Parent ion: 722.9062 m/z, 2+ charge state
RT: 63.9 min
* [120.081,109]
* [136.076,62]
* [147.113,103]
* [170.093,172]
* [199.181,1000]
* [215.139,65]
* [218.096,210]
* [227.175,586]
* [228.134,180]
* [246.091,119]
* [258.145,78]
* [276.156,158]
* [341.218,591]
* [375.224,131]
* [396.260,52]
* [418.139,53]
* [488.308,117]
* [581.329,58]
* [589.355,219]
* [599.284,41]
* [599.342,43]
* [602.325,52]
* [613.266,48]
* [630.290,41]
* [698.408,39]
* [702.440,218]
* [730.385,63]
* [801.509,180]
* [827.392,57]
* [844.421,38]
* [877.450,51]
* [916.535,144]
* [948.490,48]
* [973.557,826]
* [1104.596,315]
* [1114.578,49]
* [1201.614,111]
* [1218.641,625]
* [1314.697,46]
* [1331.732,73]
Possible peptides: {"ILNMGDVLTLVEK": 0.99}
Calculated mass: 1443.8007 Da
Precursor mass error: -2.0 ppm
Bond coverage: 12 of 12
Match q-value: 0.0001
From protein: Signal recognition particle protein (ffh, P74214)
Neutral mass: 1443.798 Da
Order not shown by the fragments: none
Assignments: 199.181 a2, 973.557 y9, 1218.641 y11, 341.218 b3, 227.175 b2, 1104.596 y10, 589.355 y5, 702.440 y6, 218.096 NM-CO internal, 801.509 y7, 228.134 LN internal, 276.156 y2, 916.535 y8, 375.224 y3, 246.091 NM internal, 488.308 y4, 1201.614 y11-NH3, 147.113 y1, 258.145 y2-H2O, 1331.732 y12, 418.139 NMGD internal, 1314.697 y12-NH3
Probable co-eluting peptide: TLASINELYDVAFQANLER [z=3] - 215.139 b2, 602.325 y5, 730.385 y6, 877.450 y7, 948.490 y8

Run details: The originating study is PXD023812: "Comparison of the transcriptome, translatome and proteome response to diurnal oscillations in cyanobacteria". The sample was sourced from Synechocystis sp. PCC 6803 substr. GT-I. Bead-beating lysis in 8 M urea/TEAB, DTT/CAA reduction-alkylation, Lys-C then trypsin digestion, C18 Sep-Pak cleanup; nanoLC on 50 cm C18 column, 90 min gradient, Q Exactive HF data-dependent Top 8 acquisition. Enzyme used for proteolysis: trypsin. Run on Q Exactive HF, fragmented with HCD.